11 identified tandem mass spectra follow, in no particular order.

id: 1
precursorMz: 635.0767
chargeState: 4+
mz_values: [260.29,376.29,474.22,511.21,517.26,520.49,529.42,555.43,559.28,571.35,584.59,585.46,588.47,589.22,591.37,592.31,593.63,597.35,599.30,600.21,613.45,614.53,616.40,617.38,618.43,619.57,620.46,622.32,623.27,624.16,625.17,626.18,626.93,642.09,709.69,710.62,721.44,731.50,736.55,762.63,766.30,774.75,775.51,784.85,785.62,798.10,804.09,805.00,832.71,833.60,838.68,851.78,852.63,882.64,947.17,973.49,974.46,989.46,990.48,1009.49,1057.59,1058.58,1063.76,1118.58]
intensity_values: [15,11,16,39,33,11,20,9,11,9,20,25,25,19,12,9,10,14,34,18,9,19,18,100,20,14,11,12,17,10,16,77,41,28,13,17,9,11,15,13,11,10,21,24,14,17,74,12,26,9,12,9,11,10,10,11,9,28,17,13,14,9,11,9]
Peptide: KGPESFEVDEHPKPQTTLEGLAK
Confidence in the match: very strong, 99%
Bonds covered: 10 of 22 | Neutral mass: 2536.278 Da
What each peak is: y5 517.26, y7 731.50, y10 1057.59, y11²⁺ 593.63, y12²⁺ 642.09, y13²⁺ 710.62, y19²⁺ 1063.76, y22³⁺ 804.09, b7 775.51, b9 989.46, b10 1118.58, y6-NH3 613.45, y15²⁺ or y8 832.71, b9+i 990.48, y10+i 1058.58

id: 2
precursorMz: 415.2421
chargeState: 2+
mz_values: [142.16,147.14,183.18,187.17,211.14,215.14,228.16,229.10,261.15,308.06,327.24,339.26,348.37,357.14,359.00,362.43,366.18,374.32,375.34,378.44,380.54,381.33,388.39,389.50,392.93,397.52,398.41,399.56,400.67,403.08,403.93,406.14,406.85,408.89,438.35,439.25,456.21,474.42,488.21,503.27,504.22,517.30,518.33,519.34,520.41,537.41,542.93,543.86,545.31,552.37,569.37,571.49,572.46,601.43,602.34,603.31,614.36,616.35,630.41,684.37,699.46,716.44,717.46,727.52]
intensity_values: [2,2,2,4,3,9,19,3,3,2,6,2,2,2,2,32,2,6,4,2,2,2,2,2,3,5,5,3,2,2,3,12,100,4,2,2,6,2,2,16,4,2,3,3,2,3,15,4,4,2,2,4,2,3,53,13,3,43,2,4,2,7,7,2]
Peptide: LNVELNK
Confidence in the match: very strong, 99%
Bonds covered: 6 of 6 | Source protein: Arrestin C-terminal-like domain-containing protein (A0A8W8KX91) | Residues: 171-177 | Neutral mass: 828.470 Da
What each peak is: y1 147.14, y2 261.15, y3 374.32, y4 503.27, y5 602.34, y6 716.44, b2 228.16, b3 327.24, b4 456.21, b5 569.37, b2-NH3 211.14, b4-NH3 439.25, precursor-H2O²⁺ 406.14, y4+i 504.22, y5+i 603.31

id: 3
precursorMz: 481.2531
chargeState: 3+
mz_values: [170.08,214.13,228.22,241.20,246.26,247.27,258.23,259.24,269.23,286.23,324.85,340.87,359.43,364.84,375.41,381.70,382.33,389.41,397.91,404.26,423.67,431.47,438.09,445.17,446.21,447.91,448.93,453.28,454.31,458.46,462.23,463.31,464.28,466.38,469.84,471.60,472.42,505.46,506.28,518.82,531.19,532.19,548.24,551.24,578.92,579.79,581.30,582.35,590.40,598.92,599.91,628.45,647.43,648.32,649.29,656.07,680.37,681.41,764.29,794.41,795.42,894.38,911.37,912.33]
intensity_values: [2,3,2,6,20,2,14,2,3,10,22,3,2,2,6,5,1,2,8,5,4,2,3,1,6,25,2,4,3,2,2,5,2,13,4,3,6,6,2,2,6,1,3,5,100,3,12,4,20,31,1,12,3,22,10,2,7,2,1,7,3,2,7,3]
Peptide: LPELQVNPFNDR
Confidence in the match: strong, 90%
Bonds covered: 6 of 11 | Source protein: EF-hand domain-containing protein (A0A8W8JLV7) | Residues: 58-69 | Neutral mass: 1440.737 Da
What each peak is: y3 404.26, y4 551.24, y5 648.32, y5²⁺ 324.85, y6²⁺ 381.70, b4 453.28, b5 581.30, b6 680.37, b6²⁺ 340.87, b7 794.41, b8²⁺ 446.21, b5+i 582.35, y5+i 649.29, b6+i 681.41, b7+i 795.42

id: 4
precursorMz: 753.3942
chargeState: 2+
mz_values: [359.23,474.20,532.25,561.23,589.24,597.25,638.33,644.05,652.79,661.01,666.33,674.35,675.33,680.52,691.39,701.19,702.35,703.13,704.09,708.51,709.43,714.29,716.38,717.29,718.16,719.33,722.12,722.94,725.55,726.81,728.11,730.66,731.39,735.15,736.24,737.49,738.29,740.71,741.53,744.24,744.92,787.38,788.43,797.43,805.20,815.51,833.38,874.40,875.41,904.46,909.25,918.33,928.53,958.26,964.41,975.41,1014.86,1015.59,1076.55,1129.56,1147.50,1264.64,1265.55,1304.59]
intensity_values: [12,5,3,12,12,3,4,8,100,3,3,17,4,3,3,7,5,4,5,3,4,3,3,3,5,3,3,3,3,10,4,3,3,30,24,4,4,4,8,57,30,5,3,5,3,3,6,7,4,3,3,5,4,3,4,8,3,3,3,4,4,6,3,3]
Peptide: QLSTTTSILSDPSR
Confidence in the match: very strong, 99%
Bonds covered: 10 of 13 | Neutral mass: 1504.774 Da
What each peak is: y3 359.23, y4 474.20, y5 561.23, y6 674.35, y7 787.38, y8 874.40, y9 975.41, y10 1076.55, y11²⁺ 589.24, y12 1264.64, b11 1147.50, b9-NH3 928.53, b10-NH3 1015.59, b11-H2O 1129.56, precursor-H2O²⁺ 744.24, y6+i 675.33, y8+i 875.41, y12+i 1265.55

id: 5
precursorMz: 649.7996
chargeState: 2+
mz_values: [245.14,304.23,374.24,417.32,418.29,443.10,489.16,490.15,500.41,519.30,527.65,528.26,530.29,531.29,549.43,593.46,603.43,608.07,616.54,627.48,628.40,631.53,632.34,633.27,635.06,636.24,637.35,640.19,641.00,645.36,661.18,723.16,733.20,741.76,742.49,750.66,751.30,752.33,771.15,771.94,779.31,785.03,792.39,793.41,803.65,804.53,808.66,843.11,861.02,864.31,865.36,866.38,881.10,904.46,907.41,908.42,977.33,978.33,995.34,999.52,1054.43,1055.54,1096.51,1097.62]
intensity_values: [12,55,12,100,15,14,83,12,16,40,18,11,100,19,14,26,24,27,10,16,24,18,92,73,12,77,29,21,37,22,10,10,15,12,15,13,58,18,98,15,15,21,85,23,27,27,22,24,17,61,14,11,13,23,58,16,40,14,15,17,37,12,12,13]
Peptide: EDFDFDLLER
Confidence in the match: very strong, 99%
Bonds covered: 7 of 9 | Neutral mass: 1297.585 Da
What each peak is: y2 304.23, y3 417.32, y4 530.29, y5 645.36, y6 792.39, y7 907.41, y8 1054.43, b2 245.14, b8 995.34, b4-H2O 489.16, b5-H2O 636.24, b7-H2O 864.31, precursor-H2O²⁺ 641.00, y3+i 418.29, b4-H2O+i 490.15, y4+i 531.29, b5-H2O+i 637.35, y6+i 793.41, b7-H2O+i 865.36, y7+i 908.42, y8+i 1055.54

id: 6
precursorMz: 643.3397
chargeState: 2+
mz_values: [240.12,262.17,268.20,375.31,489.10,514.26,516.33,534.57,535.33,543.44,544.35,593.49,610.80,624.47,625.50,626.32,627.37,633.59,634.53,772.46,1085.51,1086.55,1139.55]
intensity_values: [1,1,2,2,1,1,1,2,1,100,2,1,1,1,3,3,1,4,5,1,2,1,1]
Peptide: SLPSEQQQQLK
Confidence in the match: strong, 90%
Bonds covered: 4 of 10 | Neutral mass: 1284.665 Da
What each peak is: y4 516.33, y9 1085.51, y9²⁺ 543.44, b5 514.26, b10 1139.55, y5-H2O 626.32, precursor-H2O²⁺ 634.53, y9+i 1086.55

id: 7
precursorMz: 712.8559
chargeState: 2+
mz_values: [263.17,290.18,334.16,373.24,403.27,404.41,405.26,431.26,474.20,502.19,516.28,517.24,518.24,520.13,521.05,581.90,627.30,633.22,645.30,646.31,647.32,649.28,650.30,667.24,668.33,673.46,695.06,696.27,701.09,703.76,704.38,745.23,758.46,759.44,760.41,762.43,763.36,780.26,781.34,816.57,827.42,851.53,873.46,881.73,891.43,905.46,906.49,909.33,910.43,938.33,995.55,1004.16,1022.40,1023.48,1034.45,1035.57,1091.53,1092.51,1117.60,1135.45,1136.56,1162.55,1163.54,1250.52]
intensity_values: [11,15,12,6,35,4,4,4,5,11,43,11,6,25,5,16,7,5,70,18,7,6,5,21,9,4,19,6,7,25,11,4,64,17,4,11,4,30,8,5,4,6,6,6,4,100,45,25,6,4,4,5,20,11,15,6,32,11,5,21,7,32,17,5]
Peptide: FDAGEFLEILDR
Confidence in the match: very strong, 99%
Bonds covered: 10 of 11 | Source protein: medium-chain acyl-CoA ligase (CGI_10011159, K1R6H8) | Residues: 194-205 | Neutral mass: 1423.697 Da
What each peak is: y2 290.18, y3 403.27, y4 516.28, y5 645.30, y6 758.46, y7 905.46, y8 1034.45, y9 1091.53, y10 1162.55, y10²⁺ 581.90, b2 263.17, b3 334.16, b5 520.13, b6 667.24, b7 780.26, b8 909.33, b9 1022.40, b10 1135.45, b11 1250.52, y5-H2O 627.30, b4-H2O 373.24, b5-H2O 502.19, b6-H2O 649.28, b7-H2O 762.43, b8-H2O 891.43, b10-H2O 1117.60, precursor-H2O²⁺ 703.76, y3+i 404.41, y4+i 517.24, b5+i 521.05, y5+i 646.31, b6+i 668.33, y6+i 759.44, b7-H2O+i 763.36, b7+i 781.34, y7+i 906.49, b8+i 910.43, b9+i 1023.48, y8+i 1035.57, y9+i 1092.51, b10+i 1136.56, y10+i 1163.54

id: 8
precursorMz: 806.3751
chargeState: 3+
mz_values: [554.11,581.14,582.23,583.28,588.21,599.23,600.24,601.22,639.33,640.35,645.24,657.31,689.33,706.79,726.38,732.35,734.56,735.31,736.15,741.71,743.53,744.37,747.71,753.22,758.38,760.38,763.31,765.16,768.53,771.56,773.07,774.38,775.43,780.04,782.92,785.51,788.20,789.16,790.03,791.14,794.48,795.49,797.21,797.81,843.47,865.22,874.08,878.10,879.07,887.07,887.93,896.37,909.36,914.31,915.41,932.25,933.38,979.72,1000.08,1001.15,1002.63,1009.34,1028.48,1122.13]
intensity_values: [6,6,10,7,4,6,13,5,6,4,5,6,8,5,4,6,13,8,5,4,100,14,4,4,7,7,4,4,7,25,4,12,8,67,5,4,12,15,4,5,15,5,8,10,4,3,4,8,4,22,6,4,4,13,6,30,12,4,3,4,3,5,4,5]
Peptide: ATEDDISSLPEADQNAATENGIR
Confidence in the match: strong, 90%
Bonds covered: 6 of 22 | Source protein: Translocating chain-associated membrane protein (A0A8W8NPU0) | Residues: 343-365 | Neutral mass: 2416.103 Da
What each peak is: y5 588.21, y6 689.33, y7 760.38, y14²⁺ 743.53, y17²⁺ 887.07, b6 645.24, b7 732.35, b9 932.25, y14-H2O²⁺ 734.56, b9-H2O 914.31, b9+i 933.38

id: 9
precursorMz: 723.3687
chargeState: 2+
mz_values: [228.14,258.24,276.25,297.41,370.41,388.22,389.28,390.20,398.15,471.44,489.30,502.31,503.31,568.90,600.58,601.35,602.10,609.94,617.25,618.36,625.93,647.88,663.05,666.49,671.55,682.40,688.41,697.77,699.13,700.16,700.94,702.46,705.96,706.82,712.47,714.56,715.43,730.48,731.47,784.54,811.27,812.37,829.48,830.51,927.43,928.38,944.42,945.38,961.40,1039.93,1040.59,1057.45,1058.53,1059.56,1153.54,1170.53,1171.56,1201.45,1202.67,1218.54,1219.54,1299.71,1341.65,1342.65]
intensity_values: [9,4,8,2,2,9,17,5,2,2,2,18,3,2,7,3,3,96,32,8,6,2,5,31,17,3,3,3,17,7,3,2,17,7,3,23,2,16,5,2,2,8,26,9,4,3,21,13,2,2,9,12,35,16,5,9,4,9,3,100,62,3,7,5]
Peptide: NIC[Carbamidomethyl]NDVLDLLEK
Confidence in the match: very strong, 99%
Bonds covered: 9 of 11 | Source protein: 14-3-3 protein zeta (CGI_10014966, K1P9N7) | Residues: 94-105 | Neutral mass: 1444.723 Da
What each peak is: y2 276.25, y3 389.28, y4 502.31, y6 730.48, y7 829.48, y9 1058.53, y10 1218.54, y10²⁺ 609.94, y11²⁺ 666.49, b2 228.14, b3 388.22, b8 944.42, b9 1057.45, b10 1170.53, b11 1299.71, y2-H2O 258.24, y6-H2O 712.47, y9-H2O 1040.59, b7-H2O 811.27, b7-NH3 812.37, b10-NH3 1153.54, b5 or y5 617.25, precursor-H2O²⁺ 714.56, y3+i 390.20, y4+i 503.31, y6+i 731.47, y7+i 830.51, b8+i 945.38, y9+i 1059.56, b10+i 1171.56, y10+i 1219.54

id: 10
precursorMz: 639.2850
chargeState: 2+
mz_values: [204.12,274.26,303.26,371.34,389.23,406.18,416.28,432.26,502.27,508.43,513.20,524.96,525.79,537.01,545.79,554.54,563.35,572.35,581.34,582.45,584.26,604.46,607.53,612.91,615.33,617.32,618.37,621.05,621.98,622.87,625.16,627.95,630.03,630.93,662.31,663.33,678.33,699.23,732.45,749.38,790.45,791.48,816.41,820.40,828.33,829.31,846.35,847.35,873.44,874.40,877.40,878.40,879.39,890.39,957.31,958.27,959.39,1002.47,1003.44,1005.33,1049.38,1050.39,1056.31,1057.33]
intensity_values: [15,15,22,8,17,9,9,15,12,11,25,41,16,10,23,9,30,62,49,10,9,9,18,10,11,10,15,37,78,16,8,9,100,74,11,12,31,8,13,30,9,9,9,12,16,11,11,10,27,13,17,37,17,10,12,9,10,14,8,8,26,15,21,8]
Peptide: EVSDDNWEVGK
Confidence in the match: very strong, 99%
Bonds covered: 6 of 10 | Source protein: 1,4-alpha-glucan branching enzyme (CGI_10025236, K1QYM7) | Residues: 429-439 | Neutral mass: 1276.555 Da
What each peak is: y2 204.12, y3 303.26, y4 432.26, y5 618.37, y6 732.45, y9 1049.38, y9²⁺ 524.96, b7 846.35, b7-H2O 828.33, b8-H2O 957.31, b9-H2O 1056.31, precursor-H2O²⁺ 630.03, y9+i 1050.39

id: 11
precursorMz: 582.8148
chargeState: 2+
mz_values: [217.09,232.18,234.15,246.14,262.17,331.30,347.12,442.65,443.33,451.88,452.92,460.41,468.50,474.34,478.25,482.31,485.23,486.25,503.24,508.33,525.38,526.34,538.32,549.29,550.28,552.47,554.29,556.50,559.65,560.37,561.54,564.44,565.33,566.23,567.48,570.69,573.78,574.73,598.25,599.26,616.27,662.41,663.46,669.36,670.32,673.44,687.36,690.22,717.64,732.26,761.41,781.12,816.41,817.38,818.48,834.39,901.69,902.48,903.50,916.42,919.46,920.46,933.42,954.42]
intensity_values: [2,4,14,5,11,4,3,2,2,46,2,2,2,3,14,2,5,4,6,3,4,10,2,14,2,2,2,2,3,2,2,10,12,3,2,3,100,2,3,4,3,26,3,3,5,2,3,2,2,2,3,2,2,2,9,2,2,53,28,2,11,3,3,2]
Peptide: MNTGVLAFVGR
Confidence in the match: very strong, 99%
Bonds covered: 8 of 10 | Neutral mass: 1163.615 Da
What each peak is: y2 232.18, y3 331.30, y4 478.25, y5 549.29, y6 662.41, y7 761.41, y8 818.48, y9 919.46, b2 246.14, b3 347.12, b5 503.24, b6 616.27, b7 687.36, b8 834.39, b9 933.42, y9-NH3 902.48, b5-H2O 485.23, b6-H2O 598.25, b6-NH3 599.26, b7-H2O 669.36, b7-NH3 670.32, b8-H2O 816.41, b9-NH3 916.42, precursor-H2O²⁺ 573.78, y5+i 550.28, y6+i 663.46, y9-NH3+i 903.50, y9+i 920.46

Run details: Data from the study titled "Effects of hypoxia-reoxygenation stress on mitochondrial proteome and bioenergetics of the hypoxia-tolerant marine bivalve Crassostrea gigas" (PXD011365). This one is from Magallana gigas. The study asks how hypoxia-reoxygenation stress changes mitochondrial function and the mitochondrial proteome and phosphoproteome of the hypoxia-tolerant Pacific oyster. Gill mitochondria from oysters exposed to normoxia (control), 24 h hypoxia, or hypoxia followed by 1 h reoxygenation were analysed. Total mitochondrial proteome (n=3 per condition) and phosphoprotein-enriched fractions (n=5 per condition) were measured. Protease used: trypsin. MS2 resolution: low (0.5 m/z tolerance).